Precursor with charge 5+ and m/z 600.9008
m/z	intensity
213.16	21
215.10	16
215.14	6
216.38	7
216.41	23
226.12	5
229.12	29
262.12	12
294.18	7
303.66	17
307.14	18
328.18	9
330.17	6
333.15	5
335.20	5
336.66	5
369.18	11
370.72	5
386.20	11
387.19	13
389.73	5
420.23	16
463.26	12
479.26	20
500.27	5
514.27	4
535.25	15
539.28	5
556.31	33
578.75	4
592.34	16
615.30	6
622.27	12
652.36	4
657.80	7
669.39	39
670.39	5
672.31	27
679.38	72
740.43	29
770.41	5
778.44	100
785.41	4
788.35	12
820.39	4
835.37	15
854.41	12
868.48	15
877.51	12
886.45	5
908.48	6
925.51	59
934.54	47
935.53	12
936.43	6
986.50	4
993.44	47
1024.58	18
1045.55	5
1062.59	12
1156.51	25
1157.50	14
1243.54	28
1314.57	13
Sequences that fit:
* IVDLTGLDKENKVFNASYGTYHDLC[+57.0215]K | 99%
Molecular formula: C133H206N34O43S
Mass error: -0.8 ppm
Explained intensity: 29%
Bonds covered: 14 of 25
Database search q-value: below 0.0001
Protein match: CRISPR-associated endonuclease Cas9 (cas9, Q8DTE3)
Position in protein: 576-601
Precursor neutral mass: 2999.468 Da
Stretches of unproven order: I1-V2, L4-T5, G6-V13, F14-N15, C25-K26
Fragment ions:
993.44  y8
1243.54  y10
672.31  y5
1156.51  y9
213.16  b2
307.14  y2
420.23  y3
835.37  y6
535.25  y4
1314.57  y11
387.19  internal DLTG
622.27  y10++
788.35  y13++
328.18  b3
657.80  y11++
330.17  internal DLT
936.43  y7
333.15  internal FNA
336.66  y5++
578.75  y9++
820.39  y21+++
Likely also present: KLDAQIAQGVVSINAFK (3+), giving y2 294.18, y4 479.26, b5 556.31, y5 592.34, b6 669.39, y6 679.38, b7 740.43, y7 778.44, y8 877.51, b9 925.51, y9 934.54, b10 1024.58, y10 1062.59

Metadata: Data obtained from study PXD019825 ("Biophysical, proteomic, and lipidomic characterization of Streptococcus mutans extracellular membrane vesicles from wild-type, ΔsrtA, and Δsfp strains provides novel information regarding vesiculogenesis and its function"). The sample was sourced from Streptococcus mutans serotype C. The sample: material: cytoplasmic membrane; medium: Terleckyj defined medium; genotype: wild type. Peptides were generated by digestion with trypsin. The spectra were recorded on Q Exactive HF.